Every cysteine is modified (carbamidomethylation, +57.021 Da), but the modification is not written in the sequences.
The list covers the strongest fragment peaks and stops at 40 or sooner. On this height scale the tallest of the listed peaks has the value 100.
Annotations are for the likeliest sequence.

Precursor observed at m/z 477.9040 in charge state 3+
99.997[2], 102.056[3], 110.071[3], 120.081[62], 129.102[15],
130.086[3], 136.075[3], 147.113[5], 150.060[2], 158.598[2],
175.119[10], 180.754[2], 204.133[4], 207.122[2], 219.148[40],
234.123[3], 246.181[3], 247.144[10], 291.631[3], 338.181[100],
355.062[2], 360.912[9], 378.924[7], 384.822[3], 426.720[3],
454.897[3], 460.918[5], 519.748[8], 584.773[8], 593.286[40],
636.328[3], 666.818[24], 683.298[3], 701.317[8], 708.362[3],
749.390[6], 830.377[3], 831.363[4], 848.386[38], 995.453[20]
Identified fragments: {"y1 +R": 175.119, "y2 +Y": 338.181, "y6++": 426.720, "y8++ +GE": 519.748, "y9++ +F": 593.286, "y10++ +F": 666.818, "b2 +VF": 247.144, "y9-NH3++": 584.773, "a2": 219.148, "imm E": 102.056, "imm F": 120.081, "imm Y": 136.075}
ID: VFFGERDKDYR
Estimated confidence: near certain
Modified residues: none | Calculated mass: 1430.6943 Da | Explained intensity: 65% | Bond coverage: 6 of 10 | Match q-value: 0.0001 | From protein: Oxidoreductase (BATR1942_20795, A0ABM5M4I1) | Position in protein: 217-227 | Protein's organism: Bacillus atrophaeus | Observed mass: 1430.690 Da | Order taken from the database: G4-E5, R6-D9

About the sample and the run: This one is from Bacillus atrophaeus ATCC 9372. Sample details: strain: ATCC 9372; material: spores; extract: SDS-PAGE single band, trypsin digest. The protease here was trypsin. Instrument for these spectra: Q Exactive HF.